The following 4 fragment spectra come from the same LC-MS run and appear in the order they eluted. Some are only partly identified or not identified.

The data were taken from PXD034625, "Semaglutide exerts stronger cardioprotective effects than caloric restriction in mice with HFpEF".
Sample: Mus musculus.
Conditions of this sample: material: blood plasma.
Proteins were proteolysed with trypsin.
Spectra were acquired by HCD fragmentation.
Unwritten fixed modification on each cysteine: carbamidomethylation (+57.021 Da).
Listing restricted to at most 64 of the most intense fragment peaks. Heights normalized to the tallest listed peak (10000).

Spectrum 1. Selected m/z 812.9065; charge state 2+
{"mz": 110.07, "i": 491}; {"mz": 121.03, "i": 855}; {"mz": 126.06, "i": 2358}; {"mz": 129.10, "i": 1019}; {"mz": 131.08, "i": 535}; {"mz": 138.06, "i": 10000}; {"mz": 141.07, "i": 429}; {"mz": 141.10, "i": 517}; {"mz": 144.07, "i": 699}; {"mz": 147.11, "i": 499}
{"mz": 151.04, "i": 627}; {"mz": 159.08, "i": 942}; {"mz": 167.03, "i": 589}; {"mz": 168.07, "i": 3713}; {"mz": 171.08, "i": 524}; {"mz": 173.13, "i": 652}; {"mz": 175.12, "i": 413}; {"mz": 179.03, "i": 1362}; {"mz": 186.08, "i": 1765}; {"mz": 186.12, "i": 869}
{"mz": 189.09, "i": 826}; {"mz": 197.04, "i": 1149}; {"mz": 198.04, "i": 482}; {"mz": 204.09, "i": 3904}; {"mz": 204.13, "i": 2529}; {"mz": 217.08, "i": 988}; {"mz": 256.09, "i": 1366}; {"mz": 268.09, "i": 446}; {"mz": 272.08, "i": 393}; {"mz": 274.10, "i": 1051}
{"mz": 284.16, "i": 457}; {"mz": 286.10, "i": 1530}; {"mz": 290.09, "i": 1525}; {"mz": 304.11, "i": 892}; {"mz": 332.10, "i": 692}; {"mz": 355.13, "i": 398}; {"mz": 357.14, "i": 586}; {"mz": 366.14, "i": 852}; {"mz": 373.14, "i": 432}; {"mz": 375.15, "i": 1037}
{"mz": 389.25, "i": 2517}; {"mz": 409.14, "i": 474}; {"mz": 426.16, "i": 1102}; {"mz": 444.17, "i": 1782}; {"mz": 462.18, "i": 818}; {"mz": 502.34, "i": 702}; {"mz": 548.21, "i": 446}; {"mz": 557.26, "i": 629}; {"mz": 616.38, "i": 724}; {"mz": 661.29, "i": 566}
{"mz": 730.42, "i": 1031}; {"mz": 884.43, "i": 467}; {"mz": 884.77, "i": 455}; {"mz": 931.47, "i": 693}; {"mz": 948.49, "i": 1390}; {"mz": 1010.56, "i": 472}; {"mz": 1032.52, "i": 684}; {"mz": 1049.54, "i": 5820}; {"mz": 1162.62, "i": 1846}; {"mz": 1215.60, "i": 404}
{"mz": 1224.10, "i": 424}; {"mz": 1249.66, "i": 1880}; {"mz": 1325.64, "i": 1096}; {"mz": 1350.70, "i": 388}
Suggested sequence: no reliable match

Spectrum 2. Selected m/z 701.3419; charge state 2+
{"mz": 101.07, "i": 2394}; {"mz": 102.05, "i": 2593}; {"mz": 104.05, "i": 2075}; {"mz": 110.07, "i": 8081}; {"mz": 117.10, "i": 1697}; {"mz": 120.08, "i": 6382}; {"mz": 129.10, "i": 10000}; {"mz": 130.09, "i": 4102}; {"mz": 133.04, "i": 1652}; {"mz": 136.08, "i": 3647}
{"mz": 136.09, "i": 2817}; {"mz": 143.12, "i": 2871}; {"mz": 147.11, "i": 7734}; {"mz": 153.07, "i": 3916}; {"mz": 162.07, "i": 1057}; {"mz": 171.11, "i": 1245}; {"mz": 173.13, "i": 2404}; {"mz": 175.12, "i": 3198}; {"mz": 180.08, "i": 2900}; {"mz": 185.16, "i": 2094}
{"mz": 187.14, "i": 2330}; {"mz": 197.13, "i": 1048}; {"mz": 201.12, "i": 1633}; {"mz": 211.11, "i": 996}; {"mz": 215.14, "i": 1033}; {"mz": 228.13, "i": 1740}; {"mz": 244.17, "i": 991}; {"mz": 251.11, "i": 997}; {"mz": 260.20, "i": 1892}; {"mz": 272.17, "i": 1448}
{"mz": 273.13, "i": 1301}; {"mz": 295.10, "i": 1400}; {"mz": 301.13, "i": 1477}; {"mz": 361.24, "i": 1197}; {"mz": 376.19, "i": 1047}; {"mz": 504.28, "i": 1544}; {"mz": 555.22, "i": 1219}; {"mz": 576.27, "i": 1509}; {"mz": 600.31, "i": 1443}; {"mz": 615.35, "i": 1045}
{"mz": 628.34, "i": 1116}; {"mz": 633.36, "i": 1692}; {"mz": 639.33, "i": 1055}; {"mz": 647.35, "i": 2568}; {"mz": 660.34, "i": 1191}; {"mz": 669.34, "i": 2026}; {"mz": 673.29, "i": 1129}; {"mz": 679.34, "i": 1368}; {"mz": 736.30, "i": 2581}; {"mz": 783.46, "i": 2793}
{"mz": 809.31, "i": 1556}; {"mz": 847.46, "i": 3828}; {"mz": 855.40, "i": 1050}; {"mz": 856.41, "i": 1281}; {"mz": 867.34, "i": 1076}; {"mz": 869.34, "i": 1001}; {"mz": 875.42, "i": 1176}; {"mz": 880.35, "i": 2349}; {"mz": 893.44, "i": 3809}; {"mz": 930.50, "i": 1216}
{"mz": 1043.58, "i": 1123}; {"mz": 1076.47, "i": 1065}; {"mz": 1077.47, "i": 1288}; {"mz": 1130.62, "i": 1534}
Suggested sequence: unassigned
Several fragments fit a peptide of similar m/z: TYHDGVVTINMMCAESNR [z=3] - 175.12 -> y1+, 376.19 -> y3+, 576.27 -> y5+, 673.29 -> b6+, 736.30 -> y6+, 867.34 -> y7+

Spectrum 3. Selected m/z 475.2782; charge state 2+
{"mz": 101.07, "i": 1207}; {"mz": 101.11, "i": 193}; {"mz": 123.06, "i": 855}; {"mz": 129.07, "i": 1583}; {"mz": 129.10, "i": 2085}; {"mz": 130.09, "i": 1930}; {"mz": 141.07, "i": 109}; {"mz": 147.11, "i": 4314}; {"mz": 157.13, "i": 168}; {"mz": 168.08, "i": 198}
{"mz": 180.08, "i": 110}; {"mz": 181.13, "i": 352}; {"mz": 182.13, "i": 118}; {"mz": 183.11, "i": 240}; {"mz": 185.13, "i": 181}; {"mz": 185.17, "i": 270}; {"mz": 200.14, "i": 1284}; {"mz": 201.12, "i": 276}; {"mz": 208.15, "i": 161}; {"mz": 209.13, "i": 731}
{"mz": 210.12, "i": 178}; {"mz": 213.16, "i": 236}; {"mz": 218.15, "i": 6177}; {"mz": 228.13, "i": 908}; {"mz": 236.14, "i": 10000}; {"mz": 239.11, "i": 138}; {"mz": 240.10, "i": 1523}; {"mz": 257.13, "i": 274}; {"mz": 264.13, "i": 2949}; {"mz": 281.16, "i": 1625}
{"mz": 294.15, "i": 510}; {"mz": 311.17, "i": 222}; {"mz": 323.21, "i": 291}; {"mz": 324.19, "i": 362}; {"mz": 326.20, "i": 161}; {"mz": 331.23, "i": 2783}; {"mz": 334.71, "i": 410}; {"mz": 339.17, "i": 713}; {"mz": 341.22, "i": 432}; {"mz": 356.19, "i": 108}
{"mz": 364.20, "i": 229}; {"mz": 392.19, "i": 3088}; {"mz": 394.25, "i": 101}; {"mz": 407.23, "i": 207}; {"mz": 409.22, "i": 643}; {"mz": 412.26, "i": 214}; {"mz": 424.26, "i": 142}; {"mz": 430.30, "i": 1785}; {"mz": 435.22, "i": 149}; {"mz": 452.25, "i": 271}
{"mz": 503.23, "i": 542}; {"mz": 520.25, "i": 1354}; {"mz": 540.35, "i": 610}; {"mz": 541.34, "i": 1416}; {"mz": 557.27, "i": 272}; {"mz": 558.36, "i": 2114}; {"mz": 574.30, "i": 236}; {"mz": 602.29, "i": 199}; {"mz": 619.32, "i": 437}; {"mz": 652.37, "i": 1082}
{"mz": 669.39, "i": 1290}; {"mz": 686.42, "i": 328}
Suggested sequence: not identified

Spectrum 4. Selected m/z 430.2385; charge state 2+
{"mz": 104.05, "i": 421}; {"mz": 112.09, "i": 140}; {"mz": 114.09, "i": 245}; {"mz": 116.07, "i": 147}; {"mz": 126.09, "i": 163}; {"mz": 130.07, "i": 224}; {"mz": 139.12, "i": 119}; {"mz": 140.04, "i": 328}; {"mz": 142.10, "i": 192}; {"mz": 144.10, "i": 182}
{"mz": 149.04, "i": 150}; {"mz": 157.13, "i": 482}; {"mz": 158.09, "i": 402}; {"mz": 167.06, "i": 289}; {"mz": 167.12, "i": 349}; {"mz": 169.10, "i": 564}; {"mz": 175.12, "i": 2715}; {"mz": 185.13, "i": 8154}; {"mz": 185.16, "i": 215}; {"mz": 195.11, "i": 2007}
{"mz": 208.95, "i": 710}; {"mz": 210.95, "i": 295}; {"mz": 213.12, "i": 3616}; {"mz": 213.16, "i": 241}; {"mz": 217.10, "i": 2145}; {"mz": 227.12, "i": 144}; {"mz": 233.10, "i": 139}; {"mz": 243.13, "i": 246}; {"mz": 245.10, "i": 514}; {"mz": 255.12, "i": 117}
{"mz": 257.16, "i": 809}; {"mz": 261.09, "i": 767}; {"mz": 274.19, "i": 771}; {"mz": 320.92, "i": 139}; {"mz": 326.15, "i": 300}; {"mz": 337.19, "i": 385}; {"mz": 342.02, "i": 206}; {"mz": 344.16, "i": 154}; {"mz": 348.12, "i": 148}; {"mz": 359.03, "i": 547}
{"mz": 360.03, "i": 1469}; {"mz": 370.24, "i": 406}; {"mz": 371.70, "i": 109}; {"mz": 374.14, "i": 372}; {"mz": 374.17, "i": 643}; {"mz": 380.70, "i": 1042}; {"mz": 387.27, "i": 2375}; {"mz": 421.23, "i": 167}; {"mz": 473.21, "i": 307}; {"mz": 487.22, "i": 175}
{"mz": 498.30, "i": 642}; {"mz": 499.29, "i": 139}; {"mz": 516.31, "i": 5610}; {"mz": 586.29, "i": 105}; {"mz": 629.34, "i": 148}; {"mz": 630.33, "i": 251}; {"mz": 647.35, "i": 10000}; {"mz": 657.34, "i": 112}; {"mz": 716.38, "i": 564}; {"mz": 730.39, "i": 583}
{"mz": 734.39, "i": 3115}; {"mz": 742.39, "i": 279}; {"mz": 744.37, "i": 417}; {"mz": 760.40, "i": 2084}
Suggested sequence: none found